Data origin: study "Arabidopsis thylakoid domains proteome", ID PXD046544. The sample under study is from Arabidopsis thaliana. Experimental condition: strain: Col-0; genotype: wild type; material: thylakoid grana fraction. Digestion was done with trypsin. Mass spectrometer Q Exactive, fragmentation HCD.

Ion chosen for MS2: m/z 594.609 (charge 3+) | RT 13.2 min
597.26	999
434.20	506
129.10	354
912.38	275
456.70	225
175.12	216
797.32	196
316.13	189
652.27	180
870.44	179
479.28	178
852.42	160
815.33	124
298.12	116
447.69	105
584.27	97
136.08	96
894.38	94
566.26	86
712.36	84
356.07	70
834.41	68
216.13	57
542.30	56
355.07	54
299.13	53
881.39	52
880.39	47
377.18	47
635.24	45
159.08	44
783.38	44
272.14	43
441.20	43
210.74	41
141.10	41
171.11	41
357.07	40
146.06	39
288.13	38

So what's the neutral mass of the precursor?
Applying (m/z − 1.00728) × 3 yields 1780.805 Da.

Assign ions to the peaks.
- 175.12: y1
- 377.18: y3
- 434.20: y4
- 597.26: y5
- 299.13: y5^2
- 815.33: y6
- 912.38: y7
- 456.70: y7^2
- 159.08: b2
- 542.30: b6
- 870.44: b10
- 797.32: y6-18
- 894.38: y7-18
- 447.69: y7-18^2
- 852.42: b10-18
- 584.27: b12-18^2
- 216.13: int(SK)
- 288.13: int(PW(+31.99)-28)
- 316.13: int(PW(+31.99))
- 136.08: imm(Y)

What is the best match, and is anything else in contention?
ASKPTGPSGSPW(+31.99)YGSDR (highly likely, 90%)

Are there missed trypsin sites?
No missed sites.

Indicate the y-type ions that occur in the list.
y1, y3, y4, y5, y6 and y7.